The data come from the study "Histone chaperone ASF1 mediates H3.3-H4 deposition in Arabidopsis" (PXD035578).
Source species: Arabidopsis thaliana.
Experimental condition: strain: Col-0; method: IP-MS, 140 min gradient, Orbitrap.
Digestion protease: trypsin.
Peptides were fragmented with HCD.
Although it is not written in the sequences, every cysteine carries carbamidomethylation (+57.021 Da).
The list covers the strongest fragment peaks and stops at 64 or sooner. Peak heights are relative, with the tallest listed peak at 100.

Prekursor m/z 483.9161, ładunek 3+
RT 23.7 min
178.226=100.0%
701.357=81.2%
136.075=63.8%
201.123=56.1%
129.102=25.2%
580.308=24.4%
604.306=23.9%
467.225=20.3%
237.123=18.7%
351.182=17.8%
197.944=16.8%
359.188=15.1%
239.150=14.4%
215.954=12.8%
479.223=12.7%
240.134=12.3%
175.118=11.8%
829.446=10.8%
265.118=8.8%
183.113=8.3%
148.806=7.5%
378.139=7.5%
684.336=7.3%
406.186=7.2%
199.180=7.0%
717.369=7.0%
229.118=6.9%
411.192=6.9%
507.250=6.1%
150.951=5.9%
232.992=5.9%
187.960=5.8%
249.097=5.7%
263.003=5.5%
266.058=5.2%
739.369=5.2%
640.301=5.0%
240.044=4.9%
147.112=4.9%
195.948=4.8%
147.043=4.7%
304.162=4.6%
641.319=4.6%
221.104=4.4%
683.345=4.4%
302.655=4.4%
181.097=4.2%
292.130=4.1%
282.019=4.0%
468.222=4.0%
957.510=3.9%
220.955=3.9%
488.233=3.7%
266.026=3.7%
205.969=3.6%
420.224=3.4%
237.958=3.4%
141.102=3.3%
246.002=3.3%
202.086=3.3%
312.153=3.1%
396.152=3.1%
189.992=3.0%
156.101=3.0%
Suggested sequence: DLTYQKPPSSSAR - 99%
Elemental formula: C62H100N18O22
Bond coverage: 8 of 12
Precursor neutral mass: 1448.726 Da
Order not shown by the fragments: D1-L2, T3-Y4, S10-A12
Fragment ions:
- 136.08: imm. Y
- 175.12: y(1)
- 201.12: a(2)
- 229.12: b(2)
- 302.66: y(6)++
- 312.15: b(3)-H2O
- 351.18: y(7)++
- 420.22: y(4)
- 507.25: y(5)
- 604.31: y(6)
- 683.35: y(7)-H2O
- 684.34: y(7)-NH3
- 701.36: y(7)
- 829.45: y(8)
- 957.51: y(9)